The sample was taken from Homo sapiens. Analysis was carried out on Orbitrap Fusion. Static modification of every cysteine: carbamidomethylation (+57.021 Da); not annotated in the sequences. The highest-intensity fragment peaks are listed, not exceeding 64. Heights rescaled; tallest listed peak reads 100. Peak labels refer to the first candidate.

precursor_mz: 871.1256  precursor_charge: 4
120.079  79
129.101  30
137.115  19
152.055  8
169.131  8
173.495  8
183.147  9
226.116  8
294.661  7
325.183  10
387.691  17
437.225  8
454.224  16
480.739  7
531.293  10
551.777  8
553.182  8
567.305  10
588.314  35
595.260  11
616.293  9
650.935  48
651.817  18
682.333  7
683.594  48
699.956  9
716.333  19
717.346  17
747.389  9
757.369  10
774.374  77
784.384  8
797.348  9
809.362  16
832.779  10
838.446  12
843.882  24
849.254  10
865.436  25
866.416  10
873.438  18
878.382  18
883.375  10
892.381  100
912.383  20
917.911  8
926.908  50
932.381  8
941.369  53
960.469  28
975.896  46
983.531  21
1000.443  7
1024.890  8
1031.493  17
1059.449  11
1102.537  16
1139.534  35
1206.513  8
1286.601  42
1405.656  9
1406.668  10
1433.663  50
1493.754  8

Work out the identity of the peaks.
120.079 immonium F
129.101 y1-H2O
294.661 y7²⁺
325.183 internal-PVQ
387.691 y9²⁺
437.225 y10²⁺
454.224 internal-PVQE
480.739 y11²⁺
531.293 y6
551.777 y13²⁺
567.305 internal-PVQEI
588.314 y7
616.293 y14²⁺
651.817 y15²⁺
682.333 internal-PVQEID
683.594 y21³⁺
716.333 y16²⁺
717.346 y8
774.374 y9
809.362 y18²⁺
843.882 y19-H3PO4²⁺
873.438 y10
912.383 b16-H3PO4²⁺
960.469 y11
975.896 y21-H3PO4²⁺
1024.890 y21²⁺
1031.493 y12
1102.537 y13
1139.534 b10
1286.601 b11
1433.663 b12

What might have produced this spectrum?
{"KVPVQEIDDDFFPS[+79.9663]S[+79.9663]GEEAEAASVGEGGGGGRK": 0.99}